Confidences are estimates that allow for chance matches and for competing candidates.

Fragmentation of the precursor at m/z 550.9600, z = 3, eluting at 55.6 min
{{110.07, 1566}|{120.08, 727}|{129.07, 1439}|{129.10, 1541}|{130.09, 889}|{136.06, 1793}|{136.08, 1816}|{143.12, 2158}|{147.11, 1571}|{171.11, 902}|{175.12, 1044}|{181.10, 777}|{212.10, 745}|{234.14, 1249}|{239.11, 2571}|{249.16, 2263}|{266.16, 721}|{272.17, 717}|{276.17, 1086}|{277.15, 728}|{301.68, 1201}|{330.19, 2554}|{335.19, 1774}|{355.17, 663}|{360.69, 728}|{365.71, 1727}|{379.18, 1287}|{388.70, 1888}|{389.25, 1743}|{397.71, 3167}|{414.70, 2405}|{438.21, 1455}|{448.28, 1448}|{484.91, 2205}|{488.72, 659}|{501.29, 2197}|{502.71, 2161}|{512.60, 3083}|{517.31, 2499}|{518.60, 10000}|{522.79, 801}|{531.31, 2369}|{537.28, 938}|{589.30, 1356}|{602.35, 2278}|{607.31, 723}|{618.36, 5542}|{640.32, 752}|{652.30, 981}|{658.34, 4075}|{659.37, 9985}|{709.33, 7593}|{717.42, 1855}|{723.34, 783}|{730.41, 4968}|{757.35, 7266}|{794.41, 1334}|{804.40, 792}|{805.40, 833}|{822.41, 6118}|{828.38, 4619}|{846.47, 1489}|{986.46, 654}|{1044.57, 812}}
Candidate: IYQTTPTEVTQITR
Confidence: 99%
Calculated mass: 1649.8625 Da | Share of listed intensity explained: 18% | Backbone bonds with an ion: 9 of 13 | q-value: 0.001 | Protein's organism: Pseudomonas aeruginosa | Measured neutral mass: 1649.858 Da | Order not fixed by the main ion series: I1-Y2, Q3-T5, P6-T7
Peak labels:
{{110.07, 1566} = none|{120.08, 727} = none|{129.07, 1439} = none|{129.10, 1541} = none|{130.09, 889} = none|{136.06, 1793} = none|{136.08, 1816} = imm(Y)|{143.12, 2158} = none|{147.11, 1571} = none|{171.11, 902} = none|{175.12, 1044} = y(1)|{181.10, 777} = none|{212.10, 745} = none|{234.14, 1249} = none|{239.11, 2571} = none|{249.16, 2263} = a(2)|{266.16, 721} = none|{272.17, 717} = none|{276.17, 1086} = y(2)|{277.15, 728} = b(2)|{301.68, 1201} = none|{330.19, 2554} = none|{335.19, 1774} = none|{355.17, 663} = none|{360.69, 728} = none|{365.71, 1727} = none|{379.18, 1287} = none|{388.70, 1888} = none|{389.25, 1743} = y(3)|{397.71, 3167} = none|{414.70, 2405} = none|{438.21, 1455} = none|{448.28, 1448} = none|{484.91, 2205} = none|{488.72, 659} = none|{501.29, 2197} = none|{502.71, 2161} = none|{512.60, 3083} = none|{517.31, 2499} = y(4)|{518.60, 10000} = none|{522.79, 801} = y(9)++|{531.31, 2369} = none|{537.28, 938} = none|{589.30, 1356} = b(5)-H2O|{602.35, 2278} = none|{607.31, 723} = b(5)|{618.36, 5542} = y(5)|{640.32, 752} = none|{652.30, 981} = none|{658.34, 4075} = none|{659.37, 9985} = none|{709.33, 7593} = none|{717.42, 1855} = y(6)|{723.34, 783} = none|{730.41, 4968} = none|{757.35, 7266} = none|{794.41, 1334} = none|{804.40, 792} = none|{805.40, 833} = b(7)|{822.41, 6118} = none|{828.38, 4619} = none|{846.47, 1489} = y(7)|{986.46, 654} = none|{1044.57, 812} = y(9)}

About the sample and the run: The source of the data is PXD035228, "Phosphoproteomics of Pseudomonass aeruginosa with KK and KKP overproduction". Taxon: Pseudomonas aeruginosa PAO1. Recorded for this sample: strain: PAO1; genotype: overexpression of pfkA-pfkB-pfpC (KKP) from pHERD20T; treatment: L-arabinose induction; medium: LB with ampicillin. Enzyme: trypsin. Run on Q Exactive HF, fragmented with HCD.